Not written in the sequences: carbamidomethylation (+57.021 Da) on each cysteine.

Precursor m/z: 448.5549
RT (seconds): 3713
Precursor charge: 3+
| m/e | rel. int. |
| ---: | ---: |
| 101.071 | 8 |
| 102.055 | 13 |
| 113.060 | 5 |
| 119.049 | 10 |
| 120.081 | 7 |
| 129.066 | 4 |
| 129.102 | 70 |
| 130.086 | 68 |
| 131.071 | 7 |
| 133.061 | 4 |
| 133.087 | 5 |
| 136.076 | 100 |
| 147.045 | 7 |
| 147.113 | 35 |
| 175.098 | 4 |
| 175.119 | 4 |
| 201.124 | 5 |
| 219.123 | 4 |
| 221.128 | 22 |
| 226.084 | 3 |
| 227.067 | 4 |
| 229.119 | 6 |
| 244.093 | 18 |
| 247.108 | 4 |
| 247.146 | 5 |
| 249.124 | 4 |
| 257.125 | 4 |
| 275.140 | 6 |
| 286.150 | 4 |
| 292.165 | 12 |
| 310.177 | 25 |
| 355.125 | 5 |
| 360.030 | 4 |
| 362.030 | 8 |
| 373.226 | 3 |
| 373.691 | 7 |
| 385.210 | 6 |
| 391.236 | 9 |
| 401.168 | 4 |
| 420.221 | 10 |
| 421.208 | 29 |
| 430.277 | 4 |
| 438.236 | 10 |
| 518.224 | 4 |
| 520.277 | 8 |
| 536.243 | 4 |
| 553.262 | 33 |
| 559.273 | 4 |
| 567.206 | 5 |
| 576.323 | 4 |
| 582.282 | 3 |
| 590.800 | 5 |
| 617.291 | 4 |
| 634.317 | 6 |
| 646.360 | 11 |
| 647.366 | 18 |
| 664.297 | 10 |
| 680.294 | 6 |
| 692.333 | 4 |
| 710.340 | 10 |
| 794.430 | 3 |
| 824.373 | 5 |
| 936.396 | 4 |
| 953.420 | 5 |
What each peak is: none
Candidate peptides: no reliable match

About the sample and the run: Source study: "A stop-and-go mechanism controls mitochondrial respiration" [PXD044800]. Sampled organism(s): Saccharomyces cerevisiae. Mitochondria solubilised in digitonin for blue-native PAGE slices, or in Laemmli buffer for SDS-PAGE sections; in-gel tryptic digestion; nano-LC C18 reversed phase; Orbitrap Exploris 480, positive mode, data-dependent HCD MS/MS, label-free. The sample: material: mitochondria. Enzymatic digestion was performed using trypsin. Instrument: Orbitrap Exploris 480.